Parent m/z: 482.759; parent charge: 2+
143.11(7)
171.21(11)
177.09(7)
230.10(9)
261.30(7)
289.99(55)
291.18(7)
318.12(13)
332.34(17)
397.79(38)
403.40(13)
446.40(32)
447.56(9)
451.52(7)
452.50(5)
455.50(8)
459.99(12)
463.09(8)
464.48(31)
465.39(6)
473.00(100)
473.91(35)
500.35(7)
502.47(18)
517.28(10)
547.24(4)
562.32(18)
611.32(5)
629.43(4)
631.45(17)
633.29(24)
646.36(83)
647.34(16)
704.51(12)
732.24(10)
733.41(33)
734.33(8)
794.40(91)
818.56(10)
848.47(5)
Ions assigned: a2 at 143.11, b2 at 171.21, y2 at 261.30, y3 at 332.34, y7^2 at 397.79, y4 at 403.40, y5 at 502.47, b5 at 562.32, y6 at 631.45, b6 at 633.29, b7 at 704.51, y7 at 794.40, b8 at 818.56
Peptide: AVYEVAANK
Posterior probability: 0.99
PTMs: none
Molecular formula: C43H69N11O14
Monoisotopic mass: 963.5025 Da
Matched intensity: 35%
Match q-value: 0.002
From protein: GMC oxidoreductase (M408DRAFT_23834, A0A0C3B8J7)
Location: 435-443
Organism: Serendipita vermifera

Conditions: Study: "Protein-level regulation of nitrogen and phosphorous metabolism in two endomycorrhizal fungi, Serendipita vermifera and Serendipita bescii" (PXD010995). The sample analysed here came from Serendipita vermifera MAFF 305830. Peptides were generated by digestion with trypsin. Fragment tolerance: 0.5 m/z.